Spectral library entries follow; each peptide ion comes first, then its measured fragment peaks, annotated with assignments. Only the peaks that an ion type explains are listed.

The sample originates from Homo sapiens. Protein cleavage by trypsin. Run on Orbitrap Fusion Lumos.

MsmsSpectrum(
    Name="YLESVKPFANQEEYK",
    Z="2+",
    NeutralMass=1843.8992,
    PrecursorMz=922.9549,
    mz=[147.112, 249.159, 277.154, 310.176, 406.195, 421.206, 475.218, 493.228, 558.266, 574.283, 776.380, 913.952, 1107.509, 1108.500, 1125.519, 1253.619, 1439.725, 1440.720, 1535.724],
    relInt=[11.4, 37.0, 26.1, 16.0, 13.3, 7.1, 20.9, 12.8, 33.4, 10.5, 11.2, 6.7, 8.3, 12.2, 100.0, 30.0, 8.0, 8.1, 7.0],
    ion=["y1", "a2", "b2", "y2", "b3", "y3-18", "b4-18", "b4", "int PFANQ", "b5-18", "y13-17^2", "prec-18^2", "y9-18", "y9-17", "y9", "y10", "y12", "y12 13C", "b13"]
)
Confidence: 99%